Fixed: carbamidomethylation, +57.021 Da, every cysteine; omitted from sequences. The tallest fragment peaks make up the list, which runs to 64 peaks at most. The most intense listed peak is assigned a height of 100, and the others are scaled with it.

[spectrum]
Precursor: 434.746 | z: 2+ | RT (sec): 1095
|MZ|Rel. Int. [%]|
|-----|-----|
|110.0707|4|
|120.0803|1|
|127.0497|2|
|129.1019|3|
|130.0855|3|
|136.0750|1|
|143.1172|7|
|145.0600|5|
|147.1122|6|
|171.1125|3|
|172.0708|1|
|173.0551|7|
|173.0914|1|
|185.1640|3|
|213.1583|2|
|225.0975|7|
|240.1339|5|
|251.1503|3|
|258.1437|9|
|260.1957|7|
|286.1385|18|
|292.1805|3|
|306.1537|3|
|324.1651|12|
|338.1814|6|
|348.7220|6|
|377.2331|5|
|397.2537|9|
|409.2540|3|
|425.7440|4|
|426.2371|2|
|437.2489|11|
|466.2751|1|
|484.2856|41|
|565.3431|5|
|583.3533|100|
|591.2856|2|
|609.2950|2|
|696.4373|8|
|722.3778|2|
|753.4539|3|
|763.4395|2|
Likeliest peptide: DGIVSHLK (prob. 0.99)
Modifications: none | Backbone bonds with an ion: 7 of 7 | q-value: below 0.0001 | Organism: Homo sapiens | Neutral mass: 867.477 Da | Cleavage: one end was not made by the enzyme | Residues whose order the peaks leave open: none
Explained peaks:
110.07: imm H
129.10: y1-H2O
130.09: y1-NH3
143.12: internal GI-CO
145.06: a2
147.11: y1
171.11: internal GI
173.06: b2
185.16: internal IV-CO
213.16: internal IV
225.10: internal SH
251.15: internal HL
258.14: a3
260.20: y2
286.14: b3
292.18: y5^2
306.15: internal VSH-H2O
324.17: internal VSH
338.18: internal SHL
348.72: y6^2
377.23: y7^2
397.25: y3
425.74: prec-H2O^2
426.24: prec-NH3^2
437.25: internal IVSH
466.28: y4-H2O
484.29: y4
565.34: y5-H2O
583.35: y5
591.29: b6-H2O
609.30: b6
696.44: y6
722.38: b7
753.45: y7

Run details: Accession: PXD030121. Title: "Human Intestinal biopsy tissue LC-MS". The sample was sourced from Homo sapiens. Proteins were proteolysed with trypsin. MS instrument: Orbitrap Exploris 480 | fragmentation: HCD.